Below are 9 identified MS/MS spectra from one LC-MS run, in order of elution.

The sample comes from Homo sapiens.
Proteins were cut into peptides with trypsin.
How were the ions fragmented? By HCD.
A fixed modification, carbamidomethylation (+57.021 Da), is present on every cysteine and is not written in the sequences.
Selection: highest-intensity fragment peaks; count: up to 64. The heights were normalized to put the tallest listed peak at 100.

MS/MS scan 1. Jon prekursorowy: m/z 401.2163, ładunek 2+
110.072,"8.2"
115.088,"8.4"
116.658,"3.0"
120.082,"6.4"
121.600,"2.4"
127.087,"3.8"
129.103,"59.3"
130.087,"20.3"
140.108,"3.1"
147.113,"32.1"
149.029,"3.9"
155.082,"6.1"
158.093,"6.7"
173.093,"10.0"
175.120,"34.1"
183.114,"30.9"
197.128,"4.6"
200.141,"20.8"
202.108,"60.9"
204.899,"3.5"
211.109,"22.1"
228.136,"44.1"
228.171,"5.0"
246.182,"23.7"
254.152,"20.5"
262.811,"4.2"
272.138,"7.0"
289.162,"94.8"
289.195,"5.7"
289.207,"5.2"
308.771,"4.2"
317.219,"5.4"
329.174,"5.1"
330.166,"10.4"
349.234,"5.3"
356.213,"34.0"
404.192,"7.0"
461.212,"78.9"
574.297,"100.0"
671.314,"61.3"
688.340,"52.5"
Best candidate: LNLGDNR
Reliability: very strong, 99%
Mods: none | Bonds covered: 6 of 6
Ions assigned: 175.120 (y1 +R) | 289.162 (y2 +N) | 404.192 (y3 +D) | 461.212 (y4 +G) | 574.297 (y5 +L) | 688.340 (y6 +N) | 228.136 (b2 +LN) | 158.093 (y1-17) | 272.138 (y2-17) | 671.314 (y6-17) | 211.109 (b2-17) | 200.141 (a2)

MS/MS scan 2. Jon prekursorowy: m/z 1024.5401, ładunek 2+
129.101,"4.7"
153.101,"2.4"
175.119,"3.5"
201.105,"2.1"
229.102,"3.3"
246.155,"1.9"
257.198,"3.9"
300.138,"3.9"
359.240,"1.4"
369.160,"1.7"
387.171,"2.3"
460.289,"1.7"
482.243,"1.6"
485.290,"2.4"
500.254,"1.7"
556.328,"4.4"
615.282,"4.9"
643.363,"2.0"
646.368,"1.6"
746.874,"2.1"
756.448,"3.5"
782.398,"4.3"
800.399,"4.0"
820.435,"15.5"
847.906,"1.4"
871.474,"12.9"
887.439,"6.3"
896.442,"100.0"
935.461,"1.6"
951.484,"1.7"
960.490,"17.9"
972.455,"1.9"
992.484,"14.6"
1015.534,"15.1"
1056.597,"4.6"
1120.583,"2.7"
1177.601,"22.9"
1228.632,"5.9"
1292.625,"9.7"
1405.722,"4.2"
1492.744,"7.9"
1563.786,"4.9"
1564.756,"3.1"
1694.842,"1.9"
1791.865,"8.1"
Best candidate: KKPMASLDGKGDSSWTLAR
Reliability: very strong, 99%
Mods: none | Bonds covered: 17 of 18
Ions assigned: 175.119 (y1 +R) | 246.155 (y2 +A) | 359.240 (y3 +L) | 460.289 (y4 +T) | 646.368 (y5 +W) | 820.435 (y7 +SS) | 935.461 (y8 +D) | 992.484 (y9 +G) | 1120.583 (y10 +K) | 1177.601 (y11 +G) | 1292.625 (y12 +D) | 1405.722 (y13 +L) | 1492.744 (y14 +S) | 746.874 (y14^2) | 1563.786 (y15 +A) | 782.398 (y15^2) | 1694.842 (y16 +M) | 847.906 (y16^2) | 1791.865 (y17 +P) | 896.442 (y17^2) | 960.490 (y18^2 +K) | 257.198 (b2 +KK) | 485.290 (b4 +PM) | 556.328 (b5 +A) | 643.363 (b6 +S) | 756.448 (b7 +L) | 871.474 (b8 +D) | 1056.597 (b10 +GK) | 1228.632 (b12 +GD) | 887.439 (y17-18^2) | 951.484 (y18-18^2) | 1015.534 (precursor-18^2) | 201.105 (PM-28 internal) | 229.102 (PM internal) | 300.138 (PMA internal) | 387.171 (PMAS internal) | 500.254 (PMASL internal) | 615.282 (PMASLD internal)

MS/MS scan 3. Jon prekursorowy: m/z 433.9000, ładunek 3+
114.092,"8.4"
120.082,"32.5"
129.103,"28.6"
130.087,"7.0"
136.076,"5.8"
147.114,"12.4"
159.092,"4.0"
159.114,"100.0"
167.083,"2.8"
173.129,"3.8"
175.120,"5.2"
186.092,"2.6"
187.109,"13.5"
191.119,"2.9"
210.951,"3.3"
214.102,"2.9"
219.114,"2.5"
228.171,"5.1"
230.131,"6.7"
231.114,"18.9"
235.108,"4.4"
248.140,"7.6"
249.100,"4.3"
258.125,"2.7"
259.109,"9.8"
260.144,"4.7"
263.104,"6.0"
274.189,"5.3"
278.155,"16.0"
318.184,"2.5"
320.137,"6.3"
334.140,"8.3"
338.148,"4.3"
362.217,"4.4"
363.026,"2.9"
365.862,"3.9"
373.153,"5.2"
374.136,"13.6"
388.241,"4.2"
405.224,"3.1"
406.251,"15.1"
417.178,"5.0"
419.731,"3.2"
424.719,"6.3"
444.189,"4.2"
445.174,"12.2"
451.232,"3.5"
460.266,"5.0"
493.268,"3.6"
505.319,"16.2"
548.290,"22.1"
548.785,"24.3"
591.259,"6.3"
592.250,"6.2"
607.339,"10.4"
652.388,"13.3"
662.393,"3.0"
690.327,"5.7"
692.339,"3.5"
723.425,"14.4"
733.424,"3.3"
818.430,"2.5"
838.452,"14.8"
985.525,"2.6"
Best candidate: SVQFDAFVKMK
Reliability: very strong, 99%
Mods: none | Bonds covered: 9 of 10
Ions assigned: 147.114 (y1 +K) | 278.155 (y2 +M) | 406.251 (y3 +K) | 505.319 (y4 +V) | 652.388 (y5 +F) | 723.425 (y6 +A) | 362.217 (y6^2) | 838.452 (y7 +D) | 419.731 (y7^2) | 985.525 (y8 +F) | 493.268 (y8^2) | 187.109 (b2 +SV) | 129.103 (y1-18) | 130.087 (y1-17) | 260.144 (y2-18) | 388.241 (y3-18) | 318.184 (y5-17^2) | 548.290 (y9-18^2) | 548.785 (y9-17^2) | 159.114 (a2) | 191.119 (AF-28 internal) | 219.114 (AF internal) | 228.171 (VK internal) | 235.108 (FD-28 internal) | 263.104 (FD internal) | 334.140 (FDA internal) | 120.082 (F immonium)

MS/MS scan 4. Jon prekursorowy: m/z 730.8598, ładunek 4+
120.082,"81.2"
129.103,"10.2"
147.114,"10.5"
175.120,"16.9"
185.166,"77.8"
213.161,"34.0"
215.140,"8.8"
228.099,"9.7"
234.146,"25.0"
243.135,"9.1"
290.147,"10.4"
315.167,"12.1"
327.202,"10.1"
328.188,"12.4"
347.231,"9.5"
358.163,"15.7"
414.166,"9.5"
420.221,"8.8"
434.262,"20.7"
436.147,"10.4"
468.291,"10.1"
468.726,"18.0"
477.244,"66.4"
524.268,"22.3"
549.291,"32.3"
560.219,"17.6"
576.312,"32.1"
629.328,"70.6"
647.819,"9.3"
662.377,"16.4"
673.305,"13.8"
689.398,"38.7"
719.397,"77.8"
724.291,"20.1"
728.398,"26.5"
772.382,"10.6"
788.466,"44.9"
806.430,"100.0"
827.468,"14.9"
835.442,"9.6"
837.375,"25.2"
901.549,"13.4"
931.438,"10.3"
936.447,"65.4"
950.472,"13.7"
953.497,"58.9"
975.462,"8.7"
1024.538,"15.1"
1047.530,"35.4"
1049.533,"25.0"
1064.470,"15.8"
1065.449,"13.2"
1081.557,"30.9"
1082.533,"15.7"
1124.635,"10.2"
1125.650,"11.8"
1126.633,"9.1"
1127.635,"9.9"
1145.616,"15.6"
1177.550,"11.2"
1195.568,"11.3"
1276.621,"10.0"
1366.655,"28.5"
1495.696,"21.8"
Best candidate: VLDLDHNEISGTIEDTSGAFSGLDSLSK
Reliability: very strong, 99%
Mods: none | Bonds covered: 16 of 27
Ions assigned: 147.114 (y1 +K) | 234.146 (y2 +S) | 347.231 (y3 +L) | 434.262 (y4 +S) | 549.291 (y5 +D) | 662.377 (y6 +L) | 719.397 (y7 +G) | 806.430 (y8 +S) | 953.497 (y9 +F) | 1024.538 (y10 +A) | 1081.557 (y11 +G) | 213.161 (b2 +VL) | 328.188 (b3 +D) | 936.447 (b8) | 468.726 (b8^2) | 1049.533 (b9 +I) | 647.819 (b12^2 +SGT) | 129.103 (y1-18) | 1366.655 (y14-18) | 1495.696 (y15-18) | 1276.621 (b12-18) | 975.462 (b19-18^2) | 185.166 (a2) | 215.140 (TI internal) | 243.135 (EI internal) | 358.163 (IED internal) | 120.082 (F immonium)

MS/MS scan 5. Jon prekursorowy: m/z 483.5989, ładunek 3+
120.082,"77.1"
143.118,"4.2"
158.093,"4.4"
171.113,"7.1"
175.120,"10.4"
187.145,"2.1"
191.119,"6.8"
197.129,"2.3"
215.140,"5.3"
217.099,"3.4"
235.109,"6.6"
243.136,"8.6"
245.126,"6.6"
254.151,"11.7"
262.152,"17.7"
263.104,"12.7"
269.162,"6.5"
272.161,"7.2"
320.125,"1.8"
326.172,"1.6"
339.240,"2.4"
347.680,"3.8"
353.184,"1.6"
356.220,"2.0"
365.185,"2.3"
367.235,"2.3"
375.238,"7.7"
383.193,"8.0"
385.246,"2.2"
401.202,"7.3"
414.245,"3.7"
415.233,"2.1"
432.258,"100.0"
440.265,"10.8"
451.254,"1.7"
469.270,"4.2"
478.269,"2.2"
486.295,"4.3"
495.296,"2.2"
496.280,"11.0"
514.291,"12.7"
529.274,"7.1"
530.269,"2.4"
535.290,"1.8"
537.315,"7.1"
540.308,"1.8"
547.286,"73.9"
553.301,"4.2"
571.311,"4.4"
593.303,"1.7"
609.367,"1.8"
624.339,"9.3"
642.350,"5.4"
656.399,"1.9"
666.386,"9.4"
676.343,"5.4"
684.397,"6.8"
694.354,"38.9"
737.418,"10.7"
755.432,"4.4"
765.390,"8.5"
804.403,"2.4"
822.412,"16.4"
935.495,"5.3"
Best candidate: IGTLELGAFDGLSR
Reliability: very strong, 99%
Mods: none | Bonds covered: 12 of 13
Ions assigned: 175.120 (y1 +R) | 262.152 (y2 +S) | 375.238 (y3 +L) | 432.258 (y4 +G) | 547.286 (y5 +D) | 694.354 (y6 +F) | 347.680 (y6^2) | 765.390 (y7 +A) | 822.412 (y8 +G) | 935.495 (y9 +L) | 171.113 (b2 +IG) | 272.161 (b3 +T) | 385.246 (b4 +L) | 514.291 (b5 +E) | 684.397 (b7 +LG) | 755.432 (b8 +A) | 158.093 (y1-17) | 245.126 (y2-17) | 414.245 (y4-18) | 415.233 (y4-17) | 529.274 (y5-18) | 676.343 (y6-18) | 804.403 (y8-18) | 254.151 (b3-18) | 367.235 (b4-18) | 496.280 (b5-18) | 609.367 (b6-18) | 666.386 (b7-18) | 737.418 (b8-18) | 143.118 (a2) | 486.295 (a5) | 656.399 (a7) | 187.145 (TL-28 internal) | 197.129 (TL-18 internal) | 215.140 (TL internal) | 235.109 (FD-28 internal) | 243.136 (LE internal) | 263.104 (FD internal) | 320.125 (FDG internal) | 356.220 (LEL internal) | 401.202 (GTLE internal) | 120.082 (F immonium)

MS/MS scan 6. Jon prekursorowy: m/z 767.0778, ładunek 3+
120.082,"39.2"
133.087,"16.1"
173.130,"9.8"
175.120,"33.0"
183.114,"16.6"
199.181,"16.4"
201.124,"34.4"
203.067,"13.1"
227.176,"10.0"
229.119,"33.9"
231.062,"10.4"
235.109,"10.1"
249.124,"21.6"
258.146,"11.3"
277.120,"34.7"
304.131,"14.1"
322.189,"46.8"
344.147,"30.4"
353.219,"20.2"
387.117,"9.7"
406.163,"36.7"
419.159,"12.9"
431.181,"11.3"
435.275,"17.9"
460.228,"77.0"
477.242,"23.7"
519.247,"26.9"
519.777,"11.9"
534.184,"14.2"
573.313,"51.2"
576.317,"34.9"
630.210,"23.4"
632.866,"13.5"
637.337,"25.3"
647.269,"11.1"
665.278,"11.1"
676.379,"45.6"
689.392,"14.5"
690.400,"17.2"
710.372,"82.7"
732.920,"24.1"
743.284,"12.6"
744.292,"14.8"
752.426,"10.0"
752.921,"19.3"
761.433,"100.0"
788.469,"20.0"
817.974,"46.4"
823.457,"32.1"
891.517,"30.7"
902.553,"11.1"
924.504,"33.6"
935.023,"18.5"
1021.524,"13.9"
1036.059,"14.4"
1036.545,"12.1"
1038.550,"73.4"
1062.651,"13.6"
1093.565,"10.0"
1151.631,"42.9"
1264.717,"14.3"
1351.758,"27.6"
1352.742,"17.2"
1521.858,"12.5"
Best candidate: LDDSSFLGLSLLNTLHIGNNR
Reliability: very strong, 99%
Mods: none | Bonds covered: 18 of 20
Ions assigned: 175.120 (y1 +R) | 460.228 (y4 +GNN) | 573.313 (y5 +I) | 710.372 (y6 +H) | 823.457 (y7 +L) | 924.504 (y8 +T) | 1038.550 (y9 +N) | 519.777 (y9^2) | 1151.631 (y10 +L) | 576.317 (y10^2) | 1264.717 (y11 +L) | 632.866 (y11^2) | 1351.758 (y12 +S) | 676.379 (y12^2) | 732.920 (y13^2 +L) | 1521.858 (y14 +G) | 761.433 (y14^2) | 817.974 (y15^2 +L) | 891.517 (y16^2 +F) | 935.023 (y17^2 +S) | 1036.059 (y19^2 +DS) | 1093.565 (y20^2 +D) | 229.119 (b2 +LD) | 344.147 (b3 +D) | 431.181 (b4 +S) | 665.278 (b6 +SF) | 1021.524 (y9-17) | 752.426 (y14-18^2) | 752.921 (y14-17^2) | 647.269 (b6-18) | 201.124 (a2) | 199.181 (LL-28 internal) | 203.067 (DS internal) | 227.176 (LL internal) | 231.062 (DD internal) | 235.109 (SF internal) | 258.146 (GLS internal) | 120.082 (F immonium)

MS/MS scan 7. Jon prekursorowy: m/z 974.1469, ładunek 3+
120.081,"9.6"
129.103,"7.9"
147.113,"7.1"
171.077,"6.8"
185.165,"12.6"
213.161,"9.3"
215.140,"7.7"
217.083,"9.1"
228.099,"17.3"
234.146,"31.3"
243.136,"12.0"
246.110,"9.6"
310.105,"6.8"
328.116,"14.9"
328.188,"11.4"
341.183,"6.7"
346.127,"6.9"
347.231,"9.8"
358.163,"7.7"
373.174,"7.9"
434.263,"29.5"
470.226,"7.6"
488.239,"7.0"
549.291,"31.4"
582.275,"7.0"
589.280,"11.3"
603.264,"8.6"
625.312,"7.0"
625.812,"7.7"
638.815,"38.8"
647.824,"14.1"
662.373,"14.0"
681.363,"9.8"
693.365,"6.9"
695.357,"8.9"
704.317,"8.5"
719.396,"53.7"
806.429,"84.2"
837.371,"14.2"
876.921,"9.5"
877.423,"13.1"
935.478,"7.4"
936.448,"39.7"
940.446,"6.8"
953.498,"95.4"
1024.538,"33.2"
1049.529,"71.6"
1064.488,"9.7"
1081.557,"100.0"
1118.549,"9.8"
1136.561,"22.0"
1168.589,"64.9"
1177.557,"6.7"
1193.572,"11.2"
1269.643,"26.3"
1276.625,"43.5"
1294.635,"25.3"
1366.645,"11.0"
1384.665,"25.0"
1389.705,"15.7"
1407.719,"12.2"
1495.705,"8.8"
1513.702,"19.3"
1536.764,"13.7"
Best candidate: VLDLDHNEISGTIEDTSGAFSGLDSLSK
Reliability: very strong, 99%
Mods: none | Bonds covered: 22 of 27
Ions assigned: 147.113 (y1 +K) | 234.146 (y2 +S) | 347.231 (y3 +L) | 434.263 (y4 +S) | 549.291 (y5 +D) | 662.373 (y6 +L) | 719.396 (y7 +G) | 806.429 (y8 +S) | 953.498 (y9 +F) | 1024.538 (y10 +A) | 1081.557 (y11 +G) | 1168.589 (y12 +S) | 1269.643 (y13 +T) | 1384.665 (y14 +D) | 1513.702 (y15 +E) | 213.161 (b2 +VL) | 328.188 (b3 +D) | 693.365 (b6 +LDH) | 936.448 (b8 +NE) | 1049.529 (b9 +I) | 1136.561 (b10 +S) | 1294.635 (b12 +GT) | 647.824 (b12^2) | 1407.719 (b13 +I) | 1536.764 (b14 +E) | 876.921 (b16^2 +DT) | 129.103 (y1-18) | 1366.645 (y14-18) | 1495.705 (y15-18) | 1118.549 (b10-18) | 1276.625 (b12-18) | 638.815 (b12-18^2) | 1389.705 (b13-18) | 695.357 (b13-18^2) | 1177.557 (b23-18^2) | 185.165 (a2) | 215.140 (TI internal) | 217.083 (DT internal) | 228.099 (SGT-18 internal) | 243.136 (EI internal) | 246.110 (SGT internal) | 328.116 (EDT-18 internal) | 346.127 (EDT internal) | 358.163 (IED internal) | 373.174 (SGLD internal) | 120.081 (F immonium) | 877.423 (b16^2 M+1)

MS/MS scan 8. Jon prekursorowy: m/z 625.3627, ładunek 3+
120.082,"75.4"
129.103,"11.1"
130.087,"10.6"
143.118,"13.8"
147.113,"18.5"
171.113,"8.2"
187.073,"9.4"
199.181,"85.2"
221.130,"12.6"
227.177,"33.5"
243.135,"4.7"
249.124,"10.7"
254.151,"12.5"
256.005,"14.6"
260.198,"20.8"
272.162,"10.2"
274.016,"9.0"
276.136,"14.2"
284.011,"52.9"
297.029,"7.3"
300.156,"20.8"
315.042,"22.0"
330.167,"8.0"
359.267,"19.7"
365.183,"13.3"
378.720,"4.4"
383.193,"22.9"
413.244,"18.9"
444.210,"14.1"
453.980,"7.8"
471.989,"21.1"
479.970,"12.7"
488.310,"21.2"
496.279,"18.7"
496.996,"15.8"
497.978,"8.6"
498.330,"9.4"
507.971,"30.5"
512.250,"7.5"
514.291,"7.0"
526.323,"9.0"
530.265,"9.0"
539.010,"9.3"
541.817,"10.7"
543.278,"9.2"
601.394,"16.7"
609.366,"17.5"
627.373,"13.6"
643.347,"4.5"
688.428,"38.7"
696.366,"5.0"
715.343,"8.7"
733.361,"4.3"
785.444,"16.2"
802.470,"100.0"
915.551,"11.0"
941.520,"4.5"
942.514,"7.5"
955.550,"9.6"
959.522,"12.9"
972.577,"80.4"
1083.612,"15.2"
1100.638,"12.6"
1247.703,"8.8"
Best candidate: LIEGLTFQGLNSLEVLK
Reliability: very strong, 99%
Mods: none | Bonds covered: 14 of 16
Ions assigned: 147.113 (y1 +K) | 260.198 (y2 +L) | 359.267 (y3 +V) | 488.310 (y4 +E) | 601.394 (y5 +L) | 688.428 (y6 +S) | 802.470 (y7 +N) | 915.551 (y8 +L) | 972.577 (y9 +G) | 1100.638 (y10 +Q) | 1247.703 (y11 +F) | 227.177 (b2 +LI) | 413.244 (b4 +EG) | 526.323 (b5 +L) | 627.373 (b6 +T) | 959.522 (b9 +FQG) | 129.103 (y1-18) | 130.087 (y1-17) | 785.444 (y7-17) | 955.550 (y9-17) | 1083.612 (y10-17) | 541.817 (y10-18^2) | 609.366 (b6-18) | 941.520 (b9-18) | 199.181 (a2) | 498.330 (a5) | 143.118 (GL-28 internal) | 171.113 (GL internal) | 187.073 (EG internal) | 221.130 (TF-28 internal) | 243.135 (IE internal) | 249.124 (TF internal) | 254.151 (GLT-18 internal) | 272.162 (GLT internal) | 276.136 (FQ internal) | 300.156 (IEG internal) | 330.167 (SLE internal) | 444.210 (NSLE internal) | 120.082 (F immonium)

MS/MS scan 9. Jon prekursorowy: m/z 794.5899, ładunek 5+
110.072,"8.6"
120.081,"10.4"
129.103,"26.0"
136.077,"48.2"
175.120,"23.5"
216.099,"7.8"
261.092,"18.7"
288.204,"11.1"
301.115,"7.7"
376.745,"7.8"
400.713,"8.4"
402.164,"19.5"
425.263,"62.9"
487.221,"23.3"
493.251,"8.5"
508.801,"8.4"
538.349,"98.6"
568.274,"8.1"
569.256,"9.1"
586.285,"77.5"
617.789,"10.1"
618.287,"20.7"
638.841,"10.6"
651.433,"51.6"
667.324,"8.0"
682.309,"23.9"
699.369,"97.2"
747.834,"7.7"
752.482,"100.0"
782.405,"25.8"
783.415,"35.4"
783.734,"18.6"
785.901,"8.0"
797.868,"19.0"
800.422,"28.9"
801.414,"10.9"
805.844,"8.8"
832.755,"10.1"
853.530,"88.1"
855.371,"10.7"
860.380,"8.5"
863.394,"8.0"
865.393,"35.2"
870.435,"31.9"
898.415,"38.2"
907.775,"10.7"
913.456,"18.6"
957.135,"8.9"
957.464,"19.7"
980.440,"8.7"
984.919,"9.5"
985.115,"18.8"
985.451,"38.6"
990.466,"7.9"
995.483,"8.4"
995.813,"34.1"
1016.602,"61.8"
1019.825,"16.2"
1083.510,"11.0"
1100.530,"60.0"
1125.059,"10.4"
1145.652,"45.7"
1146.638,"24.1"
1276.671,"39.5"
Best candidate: KDNEVLTNADMENFVHVHAQDGEVMEYTTILHLR
Reliability: very strong, 99%
Mods: none | Bonds covered: 20 of 33
Ions assigned: 175.120 (y1 +R) | 288.204 (y2 +L) | 425.263 (y3 +H) | 538.349 (y4 +L) | 651.433 (y5 +I) | 752.482 (y6 +T) | 376.745 (y6^2) | 853.530 (y7 +T) | 1016.602 (y8 +Y) | 508.801 (y8^2) | 1145.652 (y9 +E) | 1276.671 (y10 +M) | 638.841 (y10^2) | 1125.059 (y19^2) | 870.435 (y22^3 +NFV) | 913.456 (y23^3 +E) | 957.135 (y24^3 +M) | 995.483 (y25^3 +D) | 487.221 (b4) | 586.285 (b5 +V) | 699.369 (b6 +L) | 800.422 (b7 +T) | 400.713 (b7^2) | 493.251 (b9^2 +NA) | 1100.530 (b10 +D) | 865.393 (b23^3) | 898.415 (b24^3 +V) | 985.115 (b26^3 +ME) | 568.274 (b5-18) | 569.256 (b5-17) | 782.405 (b7-18) | 1083.510 (b10-17) | 216.099 (TN internal) | 261.092 (ME internal) | 301.115 (NAD internal) | 402.164 (TNAD internal) | 110.072 (H immonium) | 120.081 (F immonium) | 136.077 (Y immonium) | 957.464 (y24^3 M+1) | 985.451 (b26^3 M+1)